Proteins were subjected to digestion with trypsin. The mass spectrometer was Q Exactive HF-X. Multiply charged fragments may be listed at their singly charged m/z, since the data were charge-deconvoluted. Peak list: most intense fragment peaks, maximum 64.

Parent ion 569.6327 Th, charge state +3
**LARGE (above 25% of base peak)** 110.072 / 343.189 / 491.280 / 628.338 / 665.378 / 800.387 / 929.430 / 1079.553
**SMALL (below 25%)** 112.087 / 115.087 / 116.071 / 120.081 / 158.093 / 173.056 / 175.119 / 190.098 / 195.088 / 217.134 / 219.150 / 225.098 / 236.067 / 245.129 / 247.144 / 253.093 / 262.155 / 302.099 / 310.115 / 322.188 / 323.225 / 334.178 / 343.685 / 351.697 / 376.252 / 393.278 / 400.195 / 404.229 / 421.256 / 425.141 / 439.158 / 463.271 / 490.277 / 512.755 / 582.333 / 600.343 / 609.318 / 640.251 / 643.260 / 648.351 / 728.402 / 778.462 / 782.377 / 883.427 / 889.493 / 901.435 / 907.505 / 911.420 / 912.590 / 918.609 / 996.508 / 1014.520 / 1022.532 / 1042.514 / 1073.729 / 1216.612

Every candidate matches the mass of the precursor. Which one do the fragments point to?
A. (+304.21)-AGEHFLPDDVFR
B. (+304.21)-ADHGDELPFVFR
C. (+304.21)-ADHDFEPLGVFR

Option B. b and y ions matched in the spectrum: 4 for A, 15 for B and 8 for C.

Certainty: 0.99
Peak labels:
mz,ion
175.119,y1+
322.188,y2+
421.256,y3+
665.378,y5+
778.462,y6+
907.505,y7+
1022.532,y8+
1079.553,y9+
1216.612,y10+
376.252,b1+
491.280,b2+
628.338,b3+
800.387,b5+
929.430,b6+
1042.514,b7+
158.093,y1-NH3+
404.229,y3-NH3+
648.351,y5-NH3+
889.493,y7-H2O+
334.178,b4-H2O++
782.377,b5-H2O+
911.420,b6-H2O+
512.755,b7-H2O++
600.343,a3+
901.435,a6+
1014.520,a7+
173.056,internal GD
195.088,internal HG
217.134,internal PF-CO
219.150,internal FV-CO
225.098,internal DH-CO
245.129,internal PF
247.144,internal FV
253.093,internal DH
302.099,internal GDE
310.115,internal DHG
425.141,internal DHGD
439.158,internal HGDE
110.072,imm(H)
112.087,imm(R-NH3)
120.081,imm(F)